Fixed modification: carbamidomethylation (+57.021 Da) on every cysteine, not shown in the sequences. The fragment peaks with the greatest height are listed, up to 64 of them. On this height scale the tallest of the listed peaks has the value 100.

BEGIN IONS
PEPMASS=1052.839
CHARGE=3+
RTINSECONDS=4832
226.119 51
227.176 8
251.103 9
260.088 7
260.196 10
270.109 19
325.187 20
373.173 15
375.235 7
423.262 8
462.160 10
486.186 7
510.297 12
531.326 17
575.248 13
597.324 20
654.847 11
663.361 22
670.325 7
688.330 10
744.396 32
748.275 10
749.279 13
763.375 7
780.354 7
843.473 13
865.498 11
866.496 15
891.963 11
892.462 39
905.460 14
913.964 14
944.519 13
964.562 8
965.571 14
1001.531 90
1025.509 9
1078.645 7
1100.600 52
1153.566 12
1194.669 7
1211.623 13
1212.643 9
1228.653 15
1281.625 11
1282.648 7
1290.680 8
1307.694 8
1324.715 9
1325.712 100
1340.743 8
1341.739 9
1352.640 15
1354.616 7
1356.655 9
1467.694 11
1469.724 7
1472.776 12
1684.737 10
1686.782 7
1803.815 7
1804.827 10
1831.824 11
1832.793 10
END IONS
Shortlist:
1. ISGDW[Oxidation]ILSHQQADGCFPQVGTVFSSYLK - 0.90
Mods: oxidation on W5 | Theoretical neutral mass: 3155.5022 Da | Intensity explained: 69% | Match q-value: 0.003
Labelled peaks: int PQ (226.119), int IL (227.176), int SY (251.103), int SGD (260.088), y2 (260.196), int PQV (325.187), b4 (373.173), y3 (423.262), int SGDW[Oxidation] (462.160), y4 (510.297), b5 (575.248), y5 (597.324), y12-NH3(2+) (654.847), y12(2+) (663.361), b6-H2O (670.325), b6 (688.330), y6 (744.396), y7 (843.473), y8 (944.519), y9 (1001.531), b9 (1025.509), y10 (1100.600), b10 (1153.566), y11-NH3 (1211.623), y11 (1228.653), b11 (1281.625), y23-H2O(2+) (1282.648), y12-H2O (1307.694), y12 (1325.712), b12 (1352.640), b13 (1467.694), y26-H2O(2+) (1469.724), y13 (1472.776), b15 (1684.737), a16 (1803.815), a16 isotope (1804.827), b16 (1831.824)

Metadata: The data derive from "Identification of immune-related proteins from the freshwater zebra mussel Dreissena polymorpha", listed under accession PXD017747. Sampled organism(s): Dreissena polymorpha. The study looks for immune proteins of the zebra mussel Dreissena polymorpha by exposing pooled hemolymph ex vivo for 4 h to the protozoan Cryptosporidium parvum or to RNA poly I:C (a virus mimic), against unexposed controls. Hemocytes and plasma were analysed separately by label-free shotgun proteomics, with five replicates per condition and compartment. Protease used: trypsin. Instrument of acquisition: Q Exactive HF.